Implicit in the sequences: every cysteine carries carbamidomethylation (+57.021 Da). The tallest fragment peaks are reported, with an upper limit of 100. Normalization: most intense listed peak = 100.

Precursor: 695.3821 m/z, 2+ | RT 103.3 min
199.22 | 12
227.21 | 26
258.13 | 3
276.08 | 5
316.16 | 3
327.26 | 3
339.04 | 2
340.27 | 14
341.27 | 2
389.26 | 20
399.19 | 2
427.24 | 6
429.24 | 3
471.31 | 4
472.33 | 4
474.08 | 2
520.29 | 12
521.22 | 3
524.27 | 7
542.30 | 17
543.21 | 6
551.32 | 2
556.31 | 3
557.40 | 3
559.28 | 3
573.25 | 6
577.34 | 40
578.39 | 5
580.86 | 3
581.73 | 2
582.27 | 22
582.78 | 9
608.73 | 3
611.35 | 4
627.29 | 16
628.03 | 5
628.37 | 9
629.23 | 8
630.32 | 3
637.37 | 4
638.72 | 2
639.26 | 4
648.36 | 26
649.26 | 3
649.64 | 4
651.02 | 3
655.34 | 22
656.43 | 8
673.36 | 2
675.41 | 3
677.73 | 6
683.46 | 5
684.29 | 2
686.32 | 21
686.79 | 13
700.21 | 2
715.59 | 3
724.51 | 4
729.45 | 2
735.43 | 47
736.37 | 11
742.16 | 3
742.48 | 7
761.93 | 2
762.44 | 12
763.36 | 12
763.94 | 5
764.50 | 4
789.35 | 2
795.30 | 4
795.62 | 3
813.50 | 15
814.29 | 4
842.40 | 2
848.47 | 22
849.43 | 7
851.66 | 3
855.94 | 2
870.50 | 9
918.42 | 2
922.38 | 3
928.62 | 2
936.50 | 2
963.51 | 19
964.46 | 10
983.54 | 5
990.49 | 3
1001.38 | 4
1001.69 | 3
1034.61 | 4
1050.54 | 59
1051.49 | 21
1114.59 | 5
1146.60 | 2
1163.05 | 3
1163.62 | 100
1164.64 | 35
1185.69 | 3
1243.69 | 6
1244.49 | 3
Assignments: 199.22 [a2] | 227.21 [b2] | 258.13 [y2-H2O] | 276.08 [y2] | 340.27 [b3] | 389.26 [y3] | 427.24 [b4] | 520.29 [y4] | 521.22 [y4 M+1] | 524.27 [b5-H2O] | 542.30 [b5] | 543.21 [b5 M+1] | 559.28 [y5-H2O] | 577.34 [y5] | 578.39 [y5 M+1] | 582.27 [y11 2+] | 637.37 [b6-H2O] | 648.36 [y6] | 649.26 [y6 M+1] | 655.34 [b6] | 656.43 [b6 M+1] | 686.32 [parent-H2O 2+] | 724.51 [b7-H2O] | 735.43 [y7] | 736.37 [y7 M+1] | 742.48 [b7] | 813.50 [b8] | 848.47 [y8] | 849.43 [y8 M+1] | 870.50 [b9] | 963.51 [y9] | 964.46 [y9 M+1] | 983.54 [b10-H2O] | 1001.69 [b10] | 1050.54 [y10] | 1051.49 [y10 M+1] | 1114.59 [b11] | 1146.60 [y11-NH3] | 1163.62 [y11] | 1164.64 [y11 M+1] | 1243.69 [b12] | 1244.49 [b12 M+1]
Best hit: LILSDLSAGMLEK (0.99)
Modifications: none; Theoretical neutral mass: 1388.7585 Da; Precursor error: -6.4 ppm; Organism: Prymnesium parvum; Stretches of unproven order: none

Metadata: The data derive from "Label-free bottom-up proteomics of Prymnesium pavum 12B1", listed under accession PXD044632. Sample species: Prymnesium parvum. Peptides were produced with trypsin as the protease. How were the spectra acquired? On Orbitrap Fusion, using CID. Expect fragment mass errors of up to 0.5 m/z.